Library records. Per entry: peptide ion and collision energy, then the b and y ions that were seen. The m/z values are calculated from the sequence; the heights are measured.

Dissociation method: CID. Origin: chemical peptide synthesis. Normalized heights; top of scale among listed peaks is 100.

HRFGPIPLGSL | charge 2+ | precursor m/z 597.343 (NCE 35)
219.134,5(y(2)) 276.155,2(y(3)) 294.167,10(b(2)) 298.159,1(b(5)(2+)) 354.701,8(b(6)(2+))
389.239,3(y(4)) 403.227,9(b(7)(2+)) 441.236,3(b(3)) 459.769,19(b(8)(2+)) 486.292,78(y(5))
488.280,21(b(9)(2+)) 498.257,3(b(4)) 528.814,1(y(10)(2+)) 531.796,53(b(10)(2+)) 599.376,1(y(6))
708.394,100(b(6)) 753.451,3(y(8)) 805.447,2(b(7)) 900.519,11(y(9)) 918.531,4(b(8))
975.552,4(b(9)) 1056.620,3(y(10)) 1062.584,2(b(10))

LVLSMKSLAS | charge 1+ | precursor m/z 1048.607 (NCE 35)
326.244,1(b(3)) 377.203,1(y(4)) 413.276,6(b(4)) 505.298,3(y(5)) 544.316,5(b(5))
636.339,3(y(6)) 672.411,8(b(6)) 723.371,8(y(7)) 759.443,15(b(7)) 836.455,7(y(8))
872.527,42(b(8)) 935.523,1(y(9)) 943.565,100(b(9))

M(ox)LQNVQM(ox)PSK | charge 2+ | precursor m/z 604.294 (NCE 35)
234.145,7(y(2)) 261.127,22(b(2)) 303.649,1(y(5)(2+)) 331.198,100(y(3)) 353.184,1(y(6)(2+))
389.185,31(b(3)) 410.205,1(y(7)(2+)) 474.234,15(y(8)(2+)) 478.233,46(y(4)) 503.228,20(b(4))
606.292,1(y(5)) 705.360,27(y(6)) 730.355,18(b(6)) 819.403,78(y(7)) 877.391,65(b(7))
947.461,63(y(8)) 974.443,1(b(8)) 1060.546,4(y(9)) 1061.475,9(b(9))

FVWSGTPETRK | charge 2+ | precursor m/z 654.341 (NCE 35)
247.144,6(b(2)) 303.214,1(y(2)) 315.682,1(y(5)(2+)) 366.206,1(y(6)(2+)) 394.717,2(y(7)(2+))
404.262,10(y(3)) 433.223,5(b(3)) 438.233,2(y(8)(2+)) 520.255,8(b(4)) 531.272,100(y(9)(2+))
533.304,2(y(4)) 577.277,2(b(5)) 580.807,8(y(10)(2+)) 581.288,8(b(10)(2+)) 630.357,47(y(5))
678.325,5(b(6)) 731.405,11(y(6)) 775.377,1(b(7)) 788.426,31(y(7)) 875.458,37(y(8))
904.420,2(b(8)) 1005.468,1(b(9)) 1061.537,24(y(9)) 1160.606,1(y(10)) 1161.569,3(b(10))

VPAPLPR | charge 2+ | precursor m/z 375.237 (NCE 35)
175.119,76(y(1)) 197.128,11(b(2)) 241.658,8(y(4)(2+)) 268.166,10(b(3)) 272.172,1(y(2))
277.176,10(y(5)(2+)) 325.703,100(y(6)(2+)) 385.256,2(y(3)) 478.302,1(b(5)) 482.309,34(y(4))
553.346,25(y(5)) 575.355,1(b(6)) 650.398,5(y(6))

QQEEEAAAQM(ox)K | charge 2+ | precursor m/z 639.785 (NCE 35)
257.124,5(b(2)) 294.148,23(y(2)) 422.207,56(y(3)) 493.244,100(y(4)) 511.727,15(y(9)(2+))
515.210,3(b(4)) 564.281,37(y(5)) 635.318,3(y(6)) 715.289,2(b(6)) 764.361,36(y(7))
786.326,2(b(7)) 857.364,15(b(8)) 893.403,22(y(8)) 985.422,4(b(9)) 1022.446,25(y(9))
1132.458,3(b(10)) 1150.505,2(y(10))

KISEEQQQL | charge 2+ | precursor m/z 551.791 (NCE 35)
242.186,17(b(2)) 260.160,10(y(2)) 294.155,1(b(5)(2+)) 329.218,7(b(3)) 358.185,2(b(6)(2+))
388.219,8(y(3)) 422.214,18(b(7)(2+)) 458.261,15(b(4)) 486.243,100(b(8)(2+)) 516.278,9(y(4))
587.304,21(b(5)) 645.320,7(y(5)) 715.362,27(b(6)) 774.363,5(y(6)) 843.421,45(b(7))
861.395,10(y(7)) 971.479,10(b(8)) 974.479,1(y(8))

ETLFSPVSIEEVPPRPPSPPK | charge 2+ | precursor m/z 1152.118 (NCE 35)
341.218,1(y(3)) 344.182,1(b(3)) 428.250,1(y(4)) 491.250,1(b(4)) 525.303,1(y(5))
536.319,1(y(10)(2+)) 578.282,1(b(5)) 622.356,2(y(6)) 665.362,1(y(12)(2+)) 675.335,1(b(6))
765.420,1(y(14)(2+)) 774.403,1(b(7)) 778.457,1(y(7)) 841.443,2(b(15)(2+)) 861.435,1(b(8))
863.480,6(y(16)(2+)) 875.510,3(y(8)) 906.996,3(y(17)(2+)) 938.496,2(b(17)(2+)) 972.562,100(y(9))
974.519,10(b(9)) 980.531,2(y(18)(2+)) 1030.539,1(b(19)(2+)) 1037.073,1(y(19)(2+)) 1071.631,7(y(10))
1087.596,2(y(20)(2+)) 1103.562,1(b(10)) 1200.674,4(y(11)) 1232.604,2(b(11)) 1329.716,7(y(12))
1331.673,8(b(12)) 1428.726,1(b(13)) 1442.800,2(y(13)) 1525.778,1(b(14)) 1529.832,4(y(14))
1628.901,1(y(15)) 1681.880,2(b(15)) 1725.953,3(y(16)) 1778.932,1(b(16)) 1812.985,1(y(17))
1960.054,1(y(18)) 1963.017,2(b(18))